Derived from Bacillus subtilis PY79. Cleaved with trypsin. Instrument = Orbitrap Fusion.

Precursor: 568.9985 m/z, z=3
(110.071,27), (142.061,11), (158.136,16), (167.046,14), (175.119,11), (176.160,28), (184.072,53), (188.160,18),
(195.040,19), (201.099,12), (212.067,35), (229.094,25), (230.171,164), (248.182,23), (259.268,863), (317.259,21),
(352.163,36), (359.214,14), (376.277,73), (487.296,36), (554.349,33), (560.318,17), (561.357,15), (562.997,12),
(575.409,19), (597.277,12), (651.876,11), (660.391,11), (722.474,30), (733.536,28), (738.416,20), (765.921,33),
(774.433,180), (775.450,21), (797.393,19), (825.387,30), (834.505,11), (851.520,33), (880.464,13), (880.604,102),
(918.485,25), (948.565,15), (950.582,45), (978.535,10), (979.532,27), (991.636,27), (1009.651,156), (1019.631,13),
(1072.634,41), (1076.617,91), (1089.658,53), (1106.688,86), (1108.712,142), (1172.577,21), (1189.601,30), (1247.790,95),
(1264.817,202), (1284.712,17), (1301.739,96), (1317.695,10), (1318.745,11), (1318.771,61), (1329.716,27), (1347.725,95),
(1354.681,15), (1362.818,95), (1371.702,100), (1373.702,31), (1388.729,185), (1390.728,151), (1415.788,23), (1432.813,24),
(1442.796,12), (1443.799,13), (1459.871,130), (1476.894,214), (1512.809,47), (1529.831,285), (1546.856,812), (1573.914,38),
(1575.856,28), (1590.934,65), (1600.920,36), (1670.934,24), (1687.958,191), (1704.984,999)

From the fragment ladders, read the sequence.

Precursor m/z = 568.9985, charge = 3+, neutral mass = 1703.974 Da.

y ladder as read from the C-terminus, with water plus a proton (19.018) as the base:
y1 376.277: +357.259 = K(+229.16)
y2 733.536: +357.259 = K(+229.16)
y3 880.604: +147.068 = F
y4 1009.651: +129.047 = E
y5 1108.712: +99.061 = V
y6 1264.817: +156.105 = R
y8 1476.894: +212.077 = possibly D + P
y9 1590.934: +114.040 = N
What is left from the last y ion to MH+: 114.05 = N

b series, read from the N-terminus, starting from a proton (1.007):
b2 229.094: +228.087 = possibly M + P, or N + N
b? 597.277: +368.183 = unidentified residues
b? 825.387: +228.110 = possibly D + L/I, or E + V, or M + P
b? 1329.716: +504.329 = possibly F + K(+229.16)
Delta mass, final b ion to full peptide (MH+ minus water): 357.25 = K(+229.16)

What the steps support is NN[gap 212.077]RVEFK(tmt)K(tmt); they leave the rest open.

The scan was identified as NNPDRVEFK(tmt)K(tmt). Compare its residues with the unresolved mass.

PD accounts for the 212.077 gap (calc. 212.080).
The whole peptide comes to 1703.972 Da, against 1703.974 measured.

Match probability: 99%
Assigned peaks:
m/z 1704.984: prec
m/z 1476.894: y8
m/z 1264.817: y6
m/z 230.171: intact tag
m/z 1009.651: y4
m/z 1108.712: y5
m/z 1459.871: y8-NH3
m/z 880.604: y3
m/z 1362.818: y7-NH3
m/z 1247.790: y6-NH3
m/z 376.277: y1
m/z 1590.934: y9
m/z 1573.914: y9-NH3
m/z 212.067: b2-NH3
m/z 825.387: b7
m/z 733.536: y2
m/z 991.636: y4-H2O
m/z 1329.716: b9
m/z 229.094: b2
m/z 797.393: a7
m/z 597.277: b5
m/z 562.997: prec-H2O 3+
m/z 201.099: a2